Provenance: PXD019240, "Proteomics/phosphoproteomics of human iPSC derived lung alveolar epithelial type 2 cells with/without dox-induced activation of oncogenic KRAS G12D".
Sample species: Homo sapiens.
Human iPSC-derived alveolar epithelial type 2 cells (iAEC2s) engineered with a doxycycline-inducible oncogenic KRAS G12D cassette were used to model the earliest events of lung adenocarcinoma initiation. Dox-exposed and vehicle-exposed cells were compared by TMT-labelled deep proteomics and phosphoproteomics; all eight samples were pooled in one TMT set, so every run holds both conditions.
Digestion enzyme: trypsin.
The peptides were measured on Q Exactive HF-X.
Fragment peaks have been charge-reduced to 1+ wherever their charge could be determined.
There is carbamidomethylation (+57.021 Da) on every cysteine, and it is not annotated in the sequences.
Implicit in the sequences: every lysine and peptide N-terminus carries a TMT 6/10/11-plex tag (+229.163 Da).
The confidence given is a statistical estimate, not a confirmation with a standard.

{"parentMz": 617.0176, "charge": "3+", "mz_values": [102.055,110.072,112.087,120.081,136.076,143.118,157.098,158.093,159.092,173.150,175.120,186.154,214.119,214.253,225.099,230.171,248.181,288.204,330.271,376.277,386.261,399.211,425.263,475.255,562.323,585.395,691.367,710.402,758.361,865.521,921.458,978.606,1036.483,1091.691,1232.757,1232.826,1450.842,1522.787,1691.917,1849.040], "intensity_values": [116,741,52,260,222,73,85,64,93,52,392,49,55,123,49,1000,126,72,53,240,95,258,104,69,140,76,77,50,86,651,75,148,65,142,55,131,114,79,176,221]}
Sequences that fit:
  YKDILPFDHSR - secure, 99%
Formula: C80[13C]8H135N19[15N]2O22 | Calculated mass: 1848.0300 Da | Error: +0.5 ppm | Intensity explained: 65% | Backbone bonds with an ion: 5 of 10 | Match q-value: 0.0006 | Order taken from the database: Y1-D3, P6-D8, H9-S10
Matched peaks: 110.072 (immonium H); 112.087 (immonium R-17); 120.081 (immonium F); 136.076 (immonium Y); 158.093 (y1-17); 175.120 (y1); 225.099 (internal-HS); 230.171 (cleaved tag); 399.211 (y3); 758.361 (y6); 865.521 (b3); 978.606 (b4); 1091.691 (b5); 1450.842 (b8); 1849.040 (p)